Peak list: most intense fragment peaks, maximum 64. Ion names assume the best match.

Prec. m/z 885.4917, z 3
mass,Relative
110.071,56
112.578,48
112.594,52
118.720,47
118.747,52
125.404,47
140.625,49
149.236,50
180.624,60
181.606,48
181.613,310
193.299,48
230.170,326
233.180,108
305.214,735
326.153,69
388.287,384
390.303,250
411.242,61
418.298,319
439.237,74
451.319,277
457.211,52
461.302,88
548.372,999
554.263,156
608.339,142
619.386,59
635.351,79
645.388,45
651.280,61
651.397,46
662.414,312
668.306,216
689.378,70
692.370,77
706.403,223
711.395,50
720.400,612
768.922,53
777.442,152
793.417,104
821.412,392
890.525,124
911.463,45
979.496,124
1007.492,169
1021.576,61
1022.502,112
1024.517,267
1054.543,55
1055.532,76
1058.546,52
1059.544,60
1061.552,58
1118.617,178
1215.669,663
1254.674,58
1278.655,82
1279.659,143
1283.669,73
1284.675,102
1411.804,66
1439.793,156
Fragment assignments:
y(2)	548.372
intact tag	305.214
y(8)	1215.669
b(7)²⁺	720.400
b(5)	821.412
b(1)	418.298
y(3)	662.414
y(1)	451.319
a(1)	390.303
internal-PPMIDN	668.306
y(7)	1118.617
b(6)	1007.492
internal-PPMID	554.263
b(7)	1439.793
y(4)	777.442
y(8)²⁺	608.339
y(5)	890.525
a(6)	979.496
a(5)	793.417
b(3)	635.351
b(4)	692.370
internal-PPMI	439.237
internal-PPM	326.153
a(7)	1411.804
internal-WK[+304.2071]	619.386
b(8)²⁺	768.922
internal-PMID	457.211
b(7)-H2O²⁺	711.395
y(3)-NH3	645.388
Possible identities:
1) [+304.2071]-IGC[+57.0215]GEWK[+304.2071]PPMIDNPK[+304.2071] [0.99]
Theoretical neutral mass: 2653.4542 Da
Error: -0.3 ppm
Intensity explained: 66%
Bond coverage: 12 of 14
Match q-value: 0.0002
From protein: Calmegin (CLGN, O14967)
Location: 353-367
Neutral mass: 2653.453 Da

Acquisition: The specimen is from Homo sapiens. Conditions of this sample: material: Merkel cell carcinoma cells. Digestion of the proteins employed trypsin. Mass spectrometer Orbitrap Eclipse, fragmentation HCD.